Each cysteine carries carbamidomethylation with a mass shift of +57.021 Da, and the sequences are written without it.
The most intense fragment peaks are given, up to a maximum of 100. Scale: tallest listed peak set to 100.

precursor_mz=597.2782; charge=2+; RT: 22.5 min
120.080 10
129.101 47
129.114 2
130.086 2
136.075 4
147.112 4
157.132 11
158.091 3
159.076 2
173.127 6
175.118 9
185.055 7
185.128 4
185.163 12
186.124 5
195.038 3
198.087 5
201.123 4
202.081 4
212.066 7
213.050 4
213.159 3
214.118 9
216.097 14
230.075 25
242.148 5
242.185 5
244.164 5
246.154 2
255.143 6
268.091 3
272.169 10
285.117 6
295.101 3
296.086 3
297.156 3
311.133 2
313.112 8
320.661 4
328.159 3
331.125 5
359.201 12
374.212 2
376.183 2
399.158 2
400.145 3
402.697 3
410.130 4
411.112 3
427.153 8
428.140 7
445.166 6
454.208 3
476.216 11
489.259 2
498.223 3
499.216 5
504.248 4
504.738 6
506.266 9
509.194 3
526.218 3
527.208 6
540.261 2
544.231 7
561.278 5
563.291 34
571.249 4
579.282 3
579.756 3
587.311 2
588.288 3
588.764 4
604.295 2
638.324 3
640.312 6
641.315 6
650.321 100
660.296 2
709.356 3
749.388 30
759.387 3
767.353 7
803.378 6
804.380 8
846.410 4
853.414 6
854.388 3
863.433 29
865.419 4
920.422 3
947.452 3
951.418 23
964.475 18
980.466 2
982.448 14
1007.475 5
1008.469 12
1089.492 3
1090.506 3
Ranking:
  DNTNVSGFSPR - high
Modifications: none
Elemental formula: C49H76N16O19
Calculated mass: 1192.5473 Da
Intensity explained: 53%
Cleavages seen: 9 of 10
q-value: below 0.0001
Protein's organism: Caenorhabditis elegans
Observed mass: 1192.542 Da
Stretches of unproven order: D1-N2
Ion assignments: y1 175.118, y2 272.169, y3 359.201, y4 506.266, y5 563.291, y6 650.321, y7 749.388, y8 863.433, y9 964.475, b2 230.075, b3 331.125, b4 445.166, b5 544.231, y1-17 158.091, y2-17 255.143, y8-17 846.410, y9-17 947.452, b2-18 212.066, b2-17 213.050, b3-18 313.112, b4-18 427.153, b4-17 428.140, b5-18 526.218, b5-17 527.208, a2 202.081, p-17^2 588.764, int. NV-28 186.124, int. NT-18 198.087, int. NV 214.118, int. NT 216.097, F immonium 120.080, R immonium 129.114

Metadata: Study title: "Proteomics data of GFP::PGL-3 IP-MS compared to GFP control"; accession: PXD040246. Sampled organism(s): Caenorhabditis elegans. Recorded for this sample: material: embryos; treatment: heat stress (26 °C); extract: GFP-Trap immunoprecipitation. Proteolysis: trypsin. The instrument in this experiment was Orbitrap Exploris 480; ions were fragmented by HCD.